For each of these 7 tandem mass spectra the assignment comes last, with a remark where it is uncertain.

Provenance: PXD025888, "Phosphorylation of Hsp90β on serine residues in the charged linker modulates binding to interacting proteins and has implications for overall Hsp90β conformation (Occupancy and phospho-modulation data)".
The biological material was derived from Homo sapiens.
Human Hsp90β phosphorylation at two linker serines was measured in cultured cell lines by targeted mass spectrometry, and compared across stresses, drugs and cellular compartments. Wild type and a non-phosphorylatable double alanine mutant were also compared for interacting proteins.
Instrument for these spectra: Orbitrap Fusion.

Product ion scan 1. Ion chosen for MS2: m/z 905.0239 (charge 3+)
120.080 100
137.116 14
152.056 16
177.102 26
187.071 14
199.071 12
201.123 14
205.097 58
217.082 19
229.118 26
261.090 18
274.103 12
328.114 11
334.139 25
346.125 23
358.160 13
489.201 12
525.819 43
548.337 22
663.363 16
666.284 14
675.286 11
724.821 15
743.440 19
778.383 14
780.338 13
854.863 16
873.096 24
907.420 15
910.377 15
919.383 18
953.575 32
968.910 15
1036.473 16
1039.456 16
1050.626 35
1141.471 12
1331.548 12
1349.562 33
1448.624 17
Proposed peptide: FGESEEVEMEVES[Phospho]DEEDDK[Label:13C(6)15N(2)]QEK[Label:13C(6)15N(2)]
Conf.: almost certain
Modified residues: phosphorylation on S13, a heavy SILAC label on K19 and a heavy SILAC label on K22
Monoisotopic mass: 2712.0492 Da
Precursor neutral mass: 2712.050 Da
Ion assignments: 120.08 F immonium, 137.12 y1-H2O, 177.10 a2, 187.07 int(GE), 199.07 int(ES-H2O), 201.12 int(EV-CO), 205.10 b2, 217.08 int(ES), 229.12 int(EV), 261.09 int(EM), 274.10 int(GES), 328.11 int(ESE-H2O), 334.14 b3, 346.13 int(ESE), 358.16 int(EEV), 489.20 int(EVEM), 548.34 y4, 663.36 y5, 675.29 y11-H3PO4²⁺, 724.82 y12-H3PO4²⁺, 778.38 y6, 854.86 y14-H3PO4²⁺, 919.38 y15-H3PO4²⁺, 968.91 y16-H3PO4²⁺, 1036.47 y8, 1141.47 y19-H3PO4²⁺, 1349.56 y11-H3PO4, 1448.62 y12-H3PO4

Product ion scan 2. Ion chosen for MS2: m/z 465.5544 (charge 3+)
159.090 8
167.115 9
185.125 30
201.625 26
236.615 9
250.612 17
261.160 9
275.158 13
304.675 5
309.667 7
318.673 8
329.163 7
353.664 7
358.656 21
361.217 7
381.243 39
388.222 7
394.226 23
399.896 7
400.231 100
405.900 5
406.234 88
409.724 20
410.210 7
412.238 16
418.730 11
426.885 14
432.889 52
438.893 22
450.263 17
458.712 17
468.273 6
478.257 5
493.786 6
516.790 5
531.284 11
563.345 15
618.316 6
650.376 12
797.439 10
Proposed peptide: R[Label:13C(6)15N(4)]R[Label:13C(6)15N(4)]S[Phospho]FSIS[Phospho]PVR[Label:13C(6)15N(4)]
Conf.: highly likely
Lower-ranked matches: R[Label:13C(6)15N(4)]R[Label:13C(6)15N(4)]S[Phospho]FS[Phospho]ISPVR[Label:13C(6)15N(4)] [less likely]
Modified residues: a heavy SILAC label on R1, a heavy SILAC label on R2, phosphorylation on S3, phosphorylation on S7 and a heavy SILAC label on R10
Monoisotopic mass: 1393.6411 Da
Precursor neutral mass: 1393.641 Da
Ion assignments (top candidate): 167.12 b2²⁺, 185.13 y1, 201.63 b3-H3PO4²⁺, 250.61 b3²⁺, 275.16 b4-H3PO4²⁺, 318.67 b5-H3PO4²⁺, 358.66 b5-H2O²⁺, 381.24 y3, 432.89 p-H3PO4³⁺, 450.26 y4-H3PO4, 458.71 b7-H3PO4²⁺, 563.35 y5-H3PO4, 650.38 y6-H3PO4, 797.44 y7-H3PO4

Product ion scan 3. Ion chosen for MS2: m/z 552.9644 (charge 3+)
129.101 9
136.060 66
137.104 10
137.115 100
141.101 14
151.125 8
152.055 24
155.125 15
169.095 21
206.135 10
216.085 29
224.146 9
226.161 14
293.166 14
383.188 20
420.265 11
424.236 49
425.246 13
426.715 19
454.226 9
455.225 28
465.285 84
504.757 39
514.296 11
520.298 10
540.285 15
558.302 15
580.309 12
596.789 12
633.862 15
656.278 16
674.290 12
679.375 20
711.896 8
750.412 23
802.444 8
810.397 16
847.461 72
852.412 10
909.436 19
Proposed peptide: K[Label:13C(6)15N(2)]SS[Phospho]PSVK[Label:13C(6)15N(2)]PAVDPAAAK[Label:13C(6)15N(2)]
Conf.: highly likely
Modified residues: a heavy SILAC label on K1, phosphorylation on S3, a heavy SILAC label on K7 and a heavy SILAC label on K16
Monoisotopic mass: 1655.8710 Da
Precursor neutral mass: 1655.871 Da
Ion assignments: 137.12 y1-H2O, 141.10 int(PA-CO), 155.13 y1, 169.10 int(PA), 206.14 b2-H2O, 224.15 b2, 226.16 y2, 293.17 b3-H3PO4, 383.19 int(PAVD), 420.27 int(PSVK[Label:13C(6)15N(2)]), 424.24 y9²⁺, 454.23 b8²⁺, 465.29 y5, 520.30 p-H3PO4³⁺, 580.31 y6, 596.79 b11²⁺, 633.86 y13²⁺, 656.28 b6-H2O, 674.29 b6, 679.38 y7, 711.90 y15-H3PO4²⁺, 750.41 y8, 810.40 b7, 847.46 y9

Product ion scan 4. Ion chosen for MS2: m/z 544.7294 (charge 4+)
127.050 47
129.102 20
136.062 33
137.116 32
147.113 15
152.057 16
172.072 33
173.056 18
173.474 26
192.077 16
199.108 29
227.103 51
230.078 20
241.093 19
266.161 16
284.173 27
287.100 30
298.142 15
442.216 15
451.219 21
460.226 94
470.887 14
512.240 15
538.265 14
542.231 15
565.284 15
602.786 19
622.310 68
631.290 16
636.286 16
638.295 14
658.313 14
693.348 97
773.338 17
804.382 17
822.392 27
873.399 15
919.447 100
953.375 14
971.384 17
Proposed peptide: unassigned
Precursor neutral mass: 2174.888 Da

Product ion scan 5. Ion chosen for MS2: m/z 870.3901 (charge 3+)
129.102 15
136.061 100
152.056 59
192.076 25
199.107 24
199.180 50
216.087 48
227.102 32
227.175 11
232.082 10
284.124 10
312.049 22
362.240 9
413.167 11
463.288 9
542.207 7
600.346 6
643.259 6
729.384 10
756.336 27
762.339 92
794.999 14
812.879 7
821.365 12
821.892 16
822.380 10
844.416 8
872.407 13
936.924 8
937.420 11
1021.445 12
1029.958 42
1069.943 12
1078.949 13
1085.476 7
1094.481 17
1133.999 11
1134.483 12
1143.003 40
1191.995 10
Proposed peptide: LLPEGEETLES[Phospho]DDEKDEHTSKK
Conf.: highly likely
Lower-ranked matches: LLPEGEET[Phospho]LESDDEKDEHTSKK [less likely]
Modified residues: phosphorylation on S11
Monoisotopic mass: 2608.1429 Da
Precursor neutral mass: 2608.148 Da
Ion assignments (top candidate): 129.10 y1-H2O, 199.18 a2, 227.18 b2, 284.12 int(PEG), 362.24 y3, 413.17 int(PEGE), 463.29 y4, 542.21 int(PEGEE), 600.35 y5, 643.26 int(PEGEET), 729.38 y6, 795.00 y20³⁺, 844.42 y7, 872.41 y15-H3PO4²⁺, 936.92 y16-H3PO4²⁺, 937.42 y16-H3PO4²⁺ iso1, 1029.96 y18-H3PO4²⁺, 1069.94 y18-H2O²⁺, 1078.95 y18²⁺, 1094.48 y19-H3PO4²⁺, 1143.00 y20-H3PO4²⁺, 1192.00 y20²⁺

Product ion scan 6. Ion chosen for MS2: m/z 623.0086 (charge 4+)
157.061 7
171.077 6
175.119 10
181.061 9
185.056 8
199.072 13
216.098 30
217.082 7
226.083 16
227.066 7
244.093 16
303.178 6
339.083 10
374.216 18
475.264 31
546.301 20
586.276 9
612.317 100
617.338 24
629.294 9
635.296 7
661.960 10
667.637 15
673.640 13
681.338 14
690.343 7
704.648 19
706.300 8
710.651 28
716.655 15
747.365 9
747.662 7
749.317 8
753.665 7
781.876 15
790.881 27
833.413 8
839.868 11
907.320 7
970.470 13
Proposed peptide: NEEDEGHSNSS[Phospho]PRHSEAATAQR
Conf.: highly likely
Lower-ranked matches: NEEDEGHSNS[Phospho]SPRHSEAATAQR [less likely]
Modified residues: phosphorylation on S11
Monoisotopic mass: 2488.0001 Da
Precursor neutral mass: 2488.005 Da
Ion assignments (top candidate): 175.12 y1, 199.07 int(SE-H2O), 216.10 a2, 217.08 int(SE), 226.08 b2-H2O, 227.07 b2-NH3, 244.09 b2, 303.18 y2, 374.22 y3, 475.26 y4, 546.30 y5, 612.32 y11²⁺, 617.34 y6, 690.34 y13-H3PO4²⁺, 706.30 y19³⁺, 747.37 y14-H3PO4²⁺, 749.32 y20³⁺, 790.88 y15-H3PO4²⁺, 833.41 y8, 839.87 y15²⁺, 970.47 y9

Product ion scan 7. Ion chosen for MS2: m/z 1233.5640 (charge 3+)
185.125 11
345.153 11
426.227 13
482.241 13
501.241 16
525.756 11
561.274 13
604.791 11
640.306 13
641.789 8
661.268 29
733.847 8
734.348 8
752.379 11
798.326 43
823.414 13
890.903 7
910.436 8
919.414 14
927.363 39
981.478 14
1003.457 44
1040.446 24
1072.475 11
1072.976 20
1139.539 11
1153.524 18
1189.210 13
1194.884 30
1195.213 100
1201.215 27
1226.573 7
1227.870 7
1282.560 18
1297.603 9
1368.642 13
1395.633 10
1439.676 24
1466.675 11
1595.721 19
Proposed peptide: R[Label:13C(6)15N(4)]STAPSAAASASASAAASS[Phospho]PAGGGAEALELLEHC[Carbamidomethyl]GVC[Carbamidomethyl]R[Label:13C(6)15N(4)]
Conf.: highly likely
Lower-ranked matches: R[Label:13C(6)15N(4)]STAPSAAASASASAAAS[Phospho]SPAGGGAEALELLEHC[Carbamidomethyl]GVC[Carbamidomethyl]R[Label:13C(6)15N(4)] [less likely]
Modified residues: a heavy SILAC label on R1, phosphorylation on S19, carbamidomethylation on C34, carbamidomethylation on C37 and a heavy SILAC label on R38
Monoisotopic mass: 3697.6729 Da
Precursor neutral mass: 3697.670 Da
Ion assignments (top candidate): 185.13 y1, 345.15 y2, 426.23 b4, 482.24 b11-H2O²⁺, 501.24 y4, 525.76 b12-H2O²⁺, 561.27 b13-H2O²⁺, 604.79 b14-H2O²⁺, 640.31 b15-H2O²⁺, 641.79 y10²⁺, 661.27 y5, 733.85 y12²⁺, 734.35 b8-H2O, 752.38 b8, 798.33 y6, 823.41 b9, 890.90 y16²⁺, 910.44 b10, 919.41 y17²⁺, 927.36 y7, 981.48 b11, 1003.46 y19²⁺, 1040.45 y8, 1139.54 b13, 1153.52 y9, 1226.57 b14, 1227.87 p-NH3³⁺, 1282.56 y10, 1297.60 b15, 1368.64 b16, 1395.63 y11, 1439.68 b17, 1466.68 y12, 1595.72 y13